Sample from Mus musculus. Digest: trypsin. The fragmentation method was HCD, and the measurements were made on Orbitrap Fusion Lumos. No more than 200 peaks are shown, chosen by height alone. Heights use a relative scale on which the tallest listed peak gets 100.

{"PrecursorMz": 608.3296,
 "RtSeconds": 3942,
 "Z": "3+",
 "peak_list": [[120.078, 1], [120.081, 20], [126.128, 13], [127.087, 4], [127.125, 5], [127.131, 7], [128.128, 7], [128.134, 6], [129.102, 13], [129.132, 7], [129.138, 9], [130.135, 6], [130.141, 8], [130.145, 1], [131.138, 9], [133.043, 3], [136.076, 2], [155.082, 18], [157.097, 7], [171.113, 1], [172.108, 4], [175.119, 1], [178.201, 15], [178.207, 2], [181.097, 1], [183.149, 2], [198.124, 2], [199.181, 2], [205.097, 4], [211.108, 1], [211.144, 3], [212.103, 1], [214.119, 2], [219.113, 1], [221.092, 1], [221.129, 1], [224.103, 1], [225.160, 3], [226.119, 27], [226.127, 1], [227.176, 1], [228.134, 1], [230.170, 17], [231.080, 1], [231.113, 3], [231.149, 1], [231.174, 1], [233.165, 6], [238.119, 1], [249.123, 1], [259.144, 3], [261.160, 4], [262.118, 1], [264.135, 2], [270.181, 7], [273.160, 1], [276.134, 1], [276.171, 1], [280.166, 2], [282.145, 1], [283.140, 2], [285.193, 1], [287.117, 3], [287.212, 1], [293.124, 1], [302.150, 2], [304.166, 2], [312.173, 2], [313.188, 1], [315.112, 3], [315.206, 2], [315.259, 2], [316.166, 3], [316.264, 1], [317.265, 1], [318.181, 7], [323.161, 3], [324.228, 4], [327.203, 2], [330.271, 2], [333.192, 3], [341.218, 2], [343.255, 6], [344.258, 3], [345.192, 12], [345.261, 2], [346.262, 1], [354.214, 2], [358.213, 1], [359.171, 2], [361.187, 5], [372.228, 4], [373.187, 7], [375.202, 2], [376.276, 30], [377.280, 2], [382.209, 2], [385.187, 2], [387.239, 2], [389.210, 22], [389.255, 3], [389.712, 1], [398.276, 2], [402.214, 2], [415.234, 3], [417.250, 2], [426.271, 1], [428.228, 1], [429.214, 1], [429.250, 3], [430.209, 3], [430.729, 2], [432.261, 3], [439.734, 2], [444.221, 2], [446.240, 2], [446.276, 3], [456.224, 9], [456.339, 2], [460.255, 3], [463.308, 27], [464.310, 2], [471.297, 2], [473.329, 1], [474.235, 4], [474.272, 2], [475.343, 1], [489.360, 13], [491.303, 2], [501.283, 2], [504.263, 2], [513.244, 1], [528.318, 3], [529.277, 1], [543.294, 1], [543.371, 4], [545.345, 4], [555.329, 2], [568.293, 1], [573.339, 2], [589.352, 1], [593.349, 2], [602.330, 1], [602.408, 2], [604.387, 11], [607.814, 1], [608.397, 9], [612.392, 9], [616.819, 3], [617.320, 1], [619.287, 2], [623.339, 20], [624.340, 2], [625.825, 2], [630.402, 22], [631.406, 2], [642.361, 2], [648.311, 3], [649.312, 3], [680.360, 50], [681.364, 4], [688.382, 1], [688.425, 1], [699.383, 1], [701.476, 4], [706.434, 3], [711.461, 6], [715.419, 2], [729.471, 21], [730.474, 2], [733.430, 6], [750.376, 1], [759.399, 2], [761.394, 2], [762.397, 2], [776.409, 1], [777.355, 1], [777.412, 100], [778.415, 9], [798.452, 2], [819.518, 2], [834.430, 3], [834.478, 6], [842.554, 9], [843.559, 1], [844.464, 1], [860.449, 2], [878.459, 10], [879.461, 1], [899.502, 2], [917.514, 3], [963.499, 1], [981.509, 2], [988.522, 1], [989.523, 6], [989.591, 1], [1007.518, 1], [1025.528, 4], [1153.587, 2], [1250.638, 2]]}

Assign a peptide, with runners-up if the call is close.
GVLFGVPGAFTPGC(+57.02)SK(+229.16)
Posterior probability: 99%

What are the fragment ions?
imm. F = 120.081, reporter ion = 126.128, internal PG-CO = 127.087, reporter ion = 127.125, reporter ion = 127.131, reporter ion = 128.128, reporter ion = 128.134, reporter ion = 129.132, reporter ion = 129.138, reporter ion = 130.135, reporter ion = 130.141, reporter ion = 130.145, reporter ion = 131.138, imm. C(cam) = 133.043, internal PG = 155.082, b2 = 157.097, internal FG = 205.097, internal AF = 219.113, internal FT-CO = 221.129, internal PGA = 226.119, tag ion = 230.170, internal FT-H2O = 231.113, internal LF-CO = 233.165, internal FT = 249.123, internal LF = 261.160, b3 = 270.181, internal GAF = 276.134, internal FGV = 304.166, y3^2 = 312.173, internal PGC(+57.02) = 315.112, internal LFG = 318.181, internal PGAF = 373.187, y1 = 376.276, y1 13C = 377.280, y5^2 = 389.210, a4 = 389.255, y5^2 13C = 389.712, b4 = 417.250, y6-H2O^2 = 430.729, y6^2 = 439.734, a5 = 446.276, y2 = 463.308, y2 13C = 464.310, internal PGAFT = 474.235, b5 = 474.272, y7-H2O^2 = 504.263, a6 = 545.345, b6-H2O = 555.329, y9-H2O^2 = 568.293, b6 = 573.339, precursor-H2O^3 = 602.330, y10-H2O^2 = 616.819, y10-H2O^2 13C = 617.320, y3 = 623.339, y3 13C = 624.340, y10^2 = 625.825, y4 = 680.360, y4 13C = 681.364, y5-H2O = 759.399, y5 = 777.412, y5 13C = 778.415, b9 = 798.452, y6-H2O = 860.449, y6 = 878.459, y6 13C = 879.461, y7-H2O = 1007.518, y7 = 1025.528, y9 = 1153.587, y10 = 1250.638

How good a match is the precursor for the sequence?
With a calculated m/z of 608.3290, the error comes to +1.1 ppm.

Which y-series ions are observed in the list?
y1, y2, y3, y4, y5, y6, y7, y9 and y10.